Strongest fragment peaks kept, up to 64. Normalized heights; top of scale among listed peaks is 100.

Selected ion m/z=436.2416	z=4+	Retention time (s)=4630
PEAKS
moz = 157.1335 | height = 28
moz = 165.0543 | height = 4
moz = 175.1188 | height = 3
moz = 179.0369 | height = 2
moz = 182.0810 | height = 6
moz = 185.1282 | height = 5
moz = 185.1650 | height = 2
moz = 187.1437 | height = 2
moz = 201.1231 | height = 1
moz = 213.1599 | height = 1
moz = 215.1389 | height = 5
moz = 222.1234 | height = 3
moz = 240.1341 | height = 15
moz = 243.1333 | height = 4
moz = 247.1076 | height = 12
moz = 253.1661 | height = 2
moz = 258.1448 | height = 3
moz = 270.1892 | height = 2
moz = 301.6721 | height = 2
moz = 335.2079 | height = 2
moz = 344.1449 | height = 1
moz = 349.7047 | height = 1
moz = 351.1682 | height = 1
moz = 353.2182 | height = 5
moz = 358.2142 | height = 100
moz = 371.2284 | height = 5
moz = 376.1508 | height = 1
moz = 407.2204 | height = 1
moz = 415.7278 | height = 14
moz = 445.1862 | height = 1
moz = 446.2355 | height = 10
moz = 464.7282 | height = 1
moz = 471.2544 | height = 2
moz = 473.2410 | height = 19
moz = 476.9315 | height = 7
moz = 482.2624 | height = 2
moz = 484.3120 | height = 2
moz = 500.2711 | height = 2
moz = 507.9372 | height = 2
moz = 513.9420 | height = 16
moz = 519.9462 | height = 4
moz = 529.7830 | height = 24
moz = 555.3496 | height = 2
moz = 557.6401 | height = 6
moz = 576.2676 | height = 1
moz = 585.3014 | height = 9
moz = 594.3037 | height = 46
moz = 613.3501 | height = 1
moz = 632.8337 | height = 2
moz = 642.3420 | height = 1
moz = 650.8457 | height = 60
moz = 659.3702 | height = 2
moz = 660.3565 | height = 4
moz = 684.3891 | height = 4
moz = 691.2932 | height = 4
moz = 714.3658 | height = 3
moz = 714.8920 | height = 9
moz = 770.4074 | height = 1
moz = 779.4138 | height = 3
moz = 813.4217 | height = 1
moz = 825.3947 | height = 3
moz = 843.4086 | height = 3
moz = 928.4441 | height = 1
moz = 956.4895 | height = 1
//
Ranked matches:
1. ALEKIELDDIRPSSR [0.99]
Modifications: none | Chemical formula: C74H128N22O26 | Error: +0.2 ppm | Share of listed intensity explained: 79% | Bonds covered: 12 of 14 | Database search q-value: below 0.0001 | Observed mass: 1740.937 Da | Order not shown by the fragments: P12-S14
Ion assignments: 175.1188 y1; 446.2355 y4; 301.6721 y5(2+); 358.2142 y6(2+); 415.7278 y7(2+); 473.2410 y8(2+); 529.7830 y9(2+); 594.3037 y10(2+); 650.8457 y11(2+); 714.8920 y12(2+); 476.9315 y12(3+); 779.4138 y13(2+); 519.9462 y13(3+); 557.6401 y14(3+); 185.1282 b2; 555.3496 b5; 684.3891 b6; 349.7047 y6-17(2+); 813.4217 y7-17; 928.4441 y8-17; 464.7282 y8-17(2+); 770.4074 y13-18(2+); 157.1335 a2; 215.1389 LE-28 internal; 240.1341 EK-18 internal; 243.1333 LE internal; 258.1448 EK internal; 344.1449 LDD internal; 353.2182 LEK-18 internal; 371.2284 LEK internal; 484.3120 LEKI internal; 500.2711 EKIE internal

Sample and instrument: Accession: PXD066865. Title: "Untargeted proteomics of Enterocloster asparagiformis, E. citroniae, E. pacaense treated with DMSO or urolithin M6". For digestion, trypsin was used. Instrument used: Orbitrap Fusion.